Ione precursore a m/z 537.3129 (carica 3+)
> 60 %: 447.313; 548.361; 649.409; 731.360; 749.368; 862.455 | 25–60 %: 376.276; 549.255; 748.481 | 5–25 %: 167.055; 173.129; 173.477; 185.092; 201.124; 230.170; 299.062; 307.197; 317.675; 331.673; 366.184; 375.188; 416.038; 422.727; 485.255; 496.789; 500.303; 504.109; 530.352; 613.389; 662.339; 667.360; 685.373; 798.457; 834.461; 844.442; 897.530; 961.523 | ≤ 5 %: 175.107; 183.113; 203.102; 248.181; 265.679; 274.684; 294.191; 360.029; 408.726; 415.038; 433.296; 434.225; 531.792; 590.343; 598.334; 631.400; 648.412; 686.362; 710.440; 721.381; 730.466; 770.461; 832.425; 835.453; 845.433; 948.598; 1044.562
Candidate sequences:
* [+229.1629]-GM[+15.9949]DISIVTTAK[+229.1629] | 99%
Calculated mass: 1608.9162 Da; Cleavages seen: 9 of 10; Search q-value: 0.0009; Source protein: Large ribosomal subunit protein uL5c (rpl5, Q8HTL1); Taxon: Chlamydomonas reinhardtii; Measured neutral mass: 1608.917 Da; Order not shown by the fragments: G1-M2
Peaks accounted for: 173.129 IS-CO internal, 175.107 TT-CO internal, 183.113 IS-H2O internal, 185.092 TT-H2O internal, 201.124 IS internal, 203.102 TT internal, 230.170 intact tag, 265.679 y_3-H2O++, 274.684 y_3++, 376.276 y_1+, 434.225 b_2+, 447.313 y_2+, 485.255 b_3-CH4SO+, 530.352 y_3-H2O+, 548.361 y_3+, 549.255 b_3+, 631.400 y_4-H2O+, 649.409 y_4+, 662.339 b_4+, 685.373 b_5-CH4SO+, 721.381 a_5+, 730.466 y_5-H2O+, 731.360 b_5-H2O+, 748.481 y_5+, 749.368 b_5+, 798.457 b_6-CH4SO+, 834.461 a_6+, 844.442 b_6-H2O+, 862.455 b_6+, 897.530 b_7-CH4SO+, 948.598 y_7+, 961.523 b_7+, 1044.562 b_8-H2O+

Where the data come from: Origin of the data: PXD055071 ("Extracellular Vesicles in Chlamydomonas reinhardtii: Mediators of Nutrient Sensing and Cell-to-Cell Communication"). This sample is of Chlamydomonas reinhardtii origin. Sample details: material: extracellular vesicles from culture medium. Digested with trypsin. The mass spectrometer used was Orbitrap Fusion, with HCD as the fragmentation method.